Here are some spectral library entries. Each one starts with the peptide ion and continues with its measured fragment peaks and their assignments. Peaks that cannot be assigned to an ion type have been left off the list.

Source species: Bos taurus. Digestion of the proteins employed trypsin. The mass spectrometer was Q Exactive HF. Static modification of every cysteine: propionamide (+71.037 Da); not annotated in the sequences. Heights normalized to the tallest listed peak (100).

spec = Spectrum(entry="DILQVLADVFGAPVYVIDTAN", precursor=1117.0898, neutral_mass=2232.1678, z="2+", mz=[201.124, 204.097, 229.118, 300.154, 305.144, 328.186, 341.215, 342.203, 360.191, 459.261, 470.259, 491.251, 533.255, 552.303, 569.330, 572.342, 682.409, 687.367, 753.447, 868.472, 967.536, 991.509, 1108.569], intensity=[27, 16, 46, 17, 17, 15, 33, 48, 43, 69, 56, 24, 21, 14, 100, 27, 39, 56, 55, 33, 42, 19, 20], ion=["a2", "y2", "b2", "int LAD", "y3", "int VID", "int LQV", "b3", "int PVY", "int PVYV", "b4", "int YVID", "y5", "b5-NH3", "b5", "int PVYVI", "b6", "int PVYVID", "b7", "b8", "b9", "y9", "p-NH3²⁺"])
Assignment confidence: 0.99

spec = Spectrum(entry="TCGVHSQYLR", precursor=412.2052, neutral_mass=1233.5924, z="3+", mz=[86.097, 110.071, 136.076, 175.119, 232.074, 248.107, 276.101, 288.203, 393.207, 402.211, 451.266, 468.203, 480.261, 558.274, 558.770, 567.280, 579.322, 666.357, 803.412], intensity=[84, 100, 52, 53, 14, 28, 10, 10, 34, 71, 16, 10, 22, 15, 18, 27, 24, 73, 30], ion=["L/I immonium", "H immonium", "Y immonium", "y1", "int CG", "a2", "b2", "y2", "y6-H2O²⁺", "y6²⁺", "y3", "int CGVH", "y8²⁺", "y9-H2O²⁺", "y9-NH3²⁺", "y9²⁺", "y4", "y5", "y6"])
Assignment confidence: 0.99

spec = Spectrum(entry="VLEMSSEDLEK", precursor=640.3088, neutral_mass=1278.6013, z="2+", mz=[102.055, 104.053, 129.102, 147.113, 185.165, 213.160, 342.205, 504.265, 720.341, 807.374, 938.415, 1049.447, 1067.453], intensity=[12, 8, 13, 19, 100, 72, 15, 10, 18, 48, 41, 11, 51], ion=["E immonium", "M immonium", "y1-H2O", "y1", "a2", "b2", "b3", "y4", "y6", "y7", "y8", "y9-H2O", "y9"])
Assignment confidence: 0.99